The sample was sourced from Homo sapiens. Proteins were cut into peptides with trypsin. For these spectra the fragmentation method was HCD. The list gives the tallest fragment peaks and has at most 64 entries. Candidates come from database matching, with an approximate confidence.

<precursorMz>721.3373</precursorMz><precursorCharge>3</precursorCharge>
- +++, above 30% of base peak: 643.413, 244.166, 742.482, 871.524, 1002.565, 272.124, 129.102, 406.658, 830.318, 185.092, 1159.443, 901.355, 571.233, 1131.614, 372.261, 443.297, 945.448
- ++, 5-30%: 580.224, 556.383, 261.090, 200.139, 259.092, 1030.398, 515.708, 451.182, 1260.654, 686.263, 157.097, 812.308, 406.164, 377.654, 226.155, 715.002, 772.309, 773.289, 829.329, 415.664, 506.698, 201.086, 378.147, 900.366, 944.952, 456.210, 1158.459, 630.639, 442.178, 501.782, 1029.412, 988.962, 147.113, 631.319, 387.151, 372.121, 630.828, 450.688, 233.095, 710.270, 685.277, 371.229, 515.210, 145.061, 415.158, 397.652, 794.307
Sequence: [Acetyl]-SGSPSDNSGAEEMEVSLAKPK [99%]
PTMs: acetylation on the N-terminus
Formula: C88H144N24O37S
Error: +2.6 ppm
Matched intensity: 46%
Protein: RAC-alpha serine/threonine-protein kinase (AKT1, P31749)
Residues: 122-142
Residues the ladder does not order: S1-S3, P4-A10
Marked peaks:
ion	m/z
y1-H2O+	129.10
y1+	147.11
y2-H2O+	226.16
y2+	244.17
SPS internal	272.12
VSLA internal	371.23
y3+	372.26
SPSD internal	387.15
y4+	443.30
y9++	501.78
y5+	556.38
y11++	630.83
y6+	643.41
y7+	742.48
y8+	871.52
y18++	944.95
y9+	1002.57
y10+	1131.61
y11+	1260.65